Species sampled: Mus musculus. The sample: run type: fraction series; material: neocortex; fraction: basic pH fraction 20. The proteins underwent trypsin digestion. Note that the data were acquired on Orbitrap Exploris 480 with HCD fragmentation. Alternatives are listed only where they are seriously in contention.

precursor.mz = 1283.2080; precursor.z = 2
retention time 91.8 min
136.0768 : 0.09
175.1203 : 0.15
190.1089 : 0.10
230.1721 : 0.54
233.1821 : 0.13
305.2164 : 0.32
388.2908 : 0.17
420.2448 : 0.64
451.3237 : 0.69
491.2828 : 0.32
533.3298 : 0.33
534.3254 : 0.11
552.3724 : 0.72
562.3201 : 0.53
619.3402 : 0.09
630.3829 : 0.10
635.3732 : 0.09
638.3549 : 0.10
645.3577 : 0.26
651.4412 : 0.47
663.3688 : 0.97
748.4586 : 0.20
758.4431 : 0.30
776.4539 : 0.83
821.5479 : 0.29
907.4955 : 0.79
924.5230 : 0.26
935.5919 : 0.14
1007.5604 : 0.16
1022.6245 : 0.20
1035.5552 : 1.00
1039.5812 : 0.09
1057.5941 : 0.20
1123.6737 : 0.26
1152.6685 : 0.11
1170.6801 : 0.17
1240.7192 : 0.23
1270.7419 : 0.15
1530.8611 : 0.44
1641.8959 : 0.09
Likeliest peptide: (tmtpro)-DAATIMQPYFTSNGLVTK(tmtpro) [very high]
PTMs: a TMTpro tag on the N-terminus and a TMTpro tag on K18
Elemental formula: C103[13C]14H187N23[15N]4O34S
Error: +8.1 ppm
Intensity explained: 78%
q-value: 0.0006
Protein match: Cytoplasmic dynein 1 heavy chain 1 (Dync1h1, Q9JHU4)
Taxon: Mus musculus
Order not shown by the fragments: P8-Y9, G14-L15
Identified fragments: 136.0768: imm. Y, 305.2164: whole tag, 420.2448: b1, 451.3237: y1, 491.2828: b2, 534.3254: a3, 552.3724: y2, 562.3201: b3, 635.3732: a4, 645.3577: b4-H2O, 651.4412: y3, 663.3688: b4, 748.4586: a5, 758.4431: b5-H2O, 776.4539: b5, 821.5479: y5, 907.4955: b6, 935.5919: y6, 1007.5604: a7, 1022.6245: y7, 1035.5552: b7, 1123.6737: y8, 1270.7419: y9, 1530.8611: y11, 1641.8959: y12-NH3